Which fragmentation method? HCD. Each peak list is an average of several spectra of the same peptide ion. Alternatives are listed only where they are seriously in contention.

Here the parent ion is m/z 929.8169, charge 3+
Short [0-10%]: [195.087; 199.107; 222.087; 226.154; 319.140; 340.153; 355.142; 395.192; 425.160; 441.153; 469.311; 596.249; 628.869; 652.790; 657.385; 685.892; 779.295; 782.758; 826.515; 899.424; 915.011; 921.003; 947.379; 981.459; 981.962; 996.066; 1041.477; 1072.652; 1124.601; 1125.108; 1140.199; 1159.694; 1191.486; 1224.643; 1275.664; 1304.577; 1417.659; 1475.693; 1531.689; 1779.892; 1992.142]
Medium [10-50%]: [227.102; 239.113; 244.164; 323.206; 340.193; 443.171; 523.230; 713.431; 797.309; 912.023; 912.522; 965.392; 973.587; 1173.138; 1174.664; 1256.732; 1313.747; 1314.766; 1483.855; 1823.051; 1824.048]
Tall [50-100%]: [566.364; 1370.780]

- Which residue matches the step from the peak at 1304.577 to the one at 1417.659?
  The peaks are 113.082 apart, matching leucine or isoleucine (L/I) with residue mass 113.084.

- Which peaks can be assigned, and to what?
  199.107 → int PE-CO
222.087 → b4(2+)
226.154 → y2-H2O
227.102 → int PE
239.113 → b2
244.164 → y2
319.140 → b6(2+)
323.206 → int PPK
340.153 → b3
355.142 → int PPC(+57.02)
395.192 → int PAPE
425.160 → b4-H2O
443.171 → b4
469.311 → y4
523.230 → int PPC(+57.02)PA
566.364 → y5
596.249 → b11(2+)
628.869 → y11(2+)
652.790 → b12(2+)
657.385 → y12(2+)
685.892 → y13(2+)
713.431 → y6
779.295 → b7-H2O
797.309 → b7
826.515 → y7
912.023 → y17(2+)
912.522 → y17(2+) iso1
947.379 → b9-H2O
965.392 → b9
973.587 → y8
981.459 → b19(2+)
996.066 → y19(2+)
1072.652 → y9
1124.601 → y21(2+)
1125.108 → y21(2+) iso1
1159.694 → y10
1173.138 → y22(2+)
1191.486 → b11
1224.643 → y23(2+)
1256.732 → y11
1304.577 → b12
1313.747 → y12
1314.766 → y12 iso1
1370.780 → y13
1417.659 → b13
1483.855 → y14
1531.689 → b15
1823.051 → y17
1824.048 → y17 iso1

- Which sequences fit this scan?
  * THTCPPC(+57.02)PAPELLGGPSVFLFPPKPK, probability 0.99